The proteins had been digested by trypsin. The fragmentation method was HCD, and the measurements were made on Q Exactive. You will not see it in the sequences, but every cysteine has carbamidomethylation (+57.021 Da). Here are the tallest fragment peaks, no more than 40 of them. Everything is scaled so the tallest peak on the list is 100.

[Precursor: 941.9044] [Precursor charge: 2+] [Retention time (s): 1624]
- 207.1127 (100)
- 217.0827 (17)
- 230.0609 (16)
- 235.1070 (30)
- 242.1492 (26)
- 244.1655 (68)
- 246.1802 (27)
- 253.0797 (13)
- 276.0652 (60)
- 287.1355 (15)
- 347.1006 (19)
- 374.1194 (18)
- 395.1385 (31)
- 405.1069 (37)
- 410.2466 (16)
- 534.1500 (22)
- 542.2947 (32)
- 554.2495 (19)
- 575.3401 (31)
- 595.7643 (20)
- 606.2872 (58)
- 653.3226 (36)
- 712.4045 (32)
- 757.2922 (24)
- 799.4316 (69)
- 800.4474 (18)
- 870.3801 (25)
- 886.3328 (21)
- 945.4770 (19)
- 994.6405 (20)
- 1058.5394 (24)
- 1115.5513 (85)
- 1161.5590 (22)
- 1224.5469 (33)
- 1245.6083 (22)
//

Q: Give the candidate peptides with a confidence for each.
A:
- YACDEEGCVSHSELVK (99%)

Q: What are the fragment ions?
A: 207.1127 (a2+) | 235.1070 (b2+) | 246.1802 (y2+) | 347.1006 (internal ACD) | 374.1194 (internal DEE) | 395.1385 (b3+) | 405.1069 (internal CDE) | 534.1500 (internal CDEE) | 575.3401 (y5+) | 712.4045 (y6+) | 799.4316 (y7+) | 1058.5394 (y9+) | 1115.5513 (y10+)

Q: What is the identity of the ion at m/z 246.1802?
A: m/z 246.1802 is due to y2+, that is, the last 2 residues (VK), charge 1+.